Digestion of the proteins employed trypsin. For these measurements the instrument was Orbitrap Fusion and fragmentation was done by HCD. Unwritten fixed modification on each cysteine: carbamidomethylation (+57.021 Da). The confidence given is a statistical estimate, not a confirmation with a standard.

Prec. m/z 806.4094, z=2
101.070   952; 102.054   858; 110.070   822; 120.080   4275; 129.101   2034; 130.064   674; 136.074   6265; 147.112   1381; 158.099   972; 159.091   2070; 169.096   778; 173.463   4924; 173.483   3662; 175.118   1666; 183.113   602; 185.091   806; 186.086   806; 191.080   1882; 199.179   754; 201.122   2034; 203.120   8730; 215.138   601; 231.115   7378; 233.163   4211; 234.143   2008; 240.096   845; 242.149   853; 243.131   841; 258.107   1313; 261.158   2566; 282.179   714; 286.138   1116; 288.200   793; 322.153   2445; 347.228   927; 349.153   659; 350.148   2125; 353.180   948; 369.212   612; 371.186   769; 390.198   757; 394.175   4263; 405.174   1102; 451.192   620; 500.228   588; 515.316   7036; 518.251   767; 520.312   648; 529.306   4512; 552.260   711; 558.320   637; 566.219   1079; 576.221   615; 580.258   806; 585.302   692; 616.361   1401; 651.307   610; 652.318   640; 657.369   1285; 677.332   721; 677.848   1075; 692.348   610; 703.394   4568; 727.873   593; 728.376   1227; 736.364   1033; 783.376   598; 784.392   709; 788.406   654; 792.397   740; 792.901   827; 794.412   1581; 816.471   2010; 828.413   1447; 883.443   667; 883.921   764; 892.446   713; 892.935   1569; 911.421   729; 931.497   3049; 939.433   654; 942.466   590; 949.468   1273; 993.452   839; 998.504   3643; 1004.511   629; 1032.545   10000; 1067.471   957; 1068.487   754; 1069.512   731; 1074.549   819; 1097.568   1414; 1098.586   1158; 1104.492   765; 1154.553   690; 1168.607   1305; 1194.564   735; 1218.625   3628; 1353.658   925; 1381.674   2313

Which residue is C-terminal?
K, lysine.

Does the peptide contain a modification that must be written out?
Negative.

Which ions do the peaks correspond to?
y1 147.112, y2 234.143, y3 347.228, y5 515.316, y6 616.361, y7 703.394, y8 816.471, y9 931.497, y10 1032.545, y11 1218.625, y12 1381.674, b2 231.115, b3 394.175, b4 580.258, y1-H2O 129.101, a2 203.120, a4 552.260, internal-PA 169.096, internal-IS-H2O 183.113, internal-IS 201.122, internal-PAI 282.179, internal-STP 286.138, internal-YW-CO 322.153, internal-YW 350.148, internal-PAIS 369.212, internal-YWT 451.192, internal-YWTD 566.219, Y immonium 136.074, W immonium 159.091

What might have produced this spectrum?
MVYWTDISTPAISK
Posterior probability: 99%
Probable co-eluting peptide: LFEQLEAETGQAVGFHQPGSIR [z=3] - y1 175.118, b2 261.158, y2 288.200, b3 390.198, y5 529.306, y9 998.504, y10 1097.568, y11 1168.607